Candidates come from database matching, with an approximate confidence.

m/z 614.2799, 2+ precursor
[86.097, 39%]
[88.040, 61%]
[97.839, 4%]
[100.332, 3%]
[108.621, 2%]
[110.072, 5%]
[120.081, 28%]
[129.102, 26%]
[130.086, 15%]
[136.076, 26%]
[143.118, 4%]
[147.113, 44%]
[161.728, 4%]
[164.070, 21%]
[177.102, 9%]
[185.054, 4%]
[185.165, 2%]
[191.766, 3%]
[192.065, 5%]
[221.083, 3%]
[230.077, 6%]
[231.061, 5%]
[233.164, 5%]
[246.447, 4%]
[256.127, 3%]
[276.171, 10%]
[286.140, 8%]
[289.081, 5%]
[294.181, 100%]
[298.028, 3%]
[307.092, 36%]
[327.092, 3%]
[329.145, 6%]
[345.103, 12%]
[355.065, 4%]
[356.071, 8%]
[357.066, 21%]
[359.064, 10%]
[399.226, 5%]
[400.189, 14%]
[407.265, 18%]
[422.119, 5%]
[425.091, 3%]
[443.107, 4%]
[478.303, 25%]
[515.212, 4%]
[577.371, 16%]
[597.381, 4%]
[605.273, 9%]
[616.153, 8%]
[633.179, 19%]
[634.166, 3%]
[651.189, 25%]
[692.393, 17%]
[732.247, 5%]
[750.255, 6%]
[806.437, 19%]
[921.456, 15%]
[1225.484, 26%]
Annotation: {"y1 +K": 147.113, "y2 +F": 294.181, "y3 +I": 407.265, "y4 +A": 478.303, "y5 +V": 577.371, "y6 +D": 692.393, "y7 +N": 806.437, "b1 +[Formyl]-Y": 192.065, "b2 +D": 307.092, "b3 +D": 422.119, "b5 +ND": 651.189, "b6 +V": 750.255, "y1-H2O": 129.102, "y1-NH3": 130.086, "y2-H2O": 276.171, "b2-H2O": 289.081, "b5-H2O": 633.179, "b5-NH3": 634.166, "b6-H2O": 732.247, "a1": 164.070, "precursor-H2O++": 605.273, "DN internal": 230.077, "DD internal": 231.061, "DVA internal": 286.140, "NDV internal": 329.145, "DDN internal": 345.103, "DVAI internal": 399.226, "L/I immonium": 86.097, "D immonium": 88.040, "F immonium": 120.081, "Y immonium": 136.076}
Rank 1: [Formyl]-YDDNDVAIFK - probable
Modified residues: formylation on the N-terminus; Monoisotopic mass: 1226.5455 Da; Mass error: -0.2 ppm; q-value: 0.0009; Organism: Flavobacterium johnsoniae; Neutral mass: 1226.545 Da

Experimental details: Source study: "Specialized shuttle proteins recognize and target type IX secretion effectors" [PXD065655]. Species sampled: Flavobacterium johnsoniae. The sample: strain: CJ1827 (streptomycin-resistant derivative of ATCC 17061); material: cell lysate; medium: Casitone Yeast Extract (CYE); extract: anti-GFP co-immunoprecipitation after DSSO cross-linking. The proteins had been digested by trypsin. Instrument for these spectra: Q Exactive Plus. These are deconvoluted peaks, so an ion of higher charge, the precursor included, can appear at its 1+ m/z.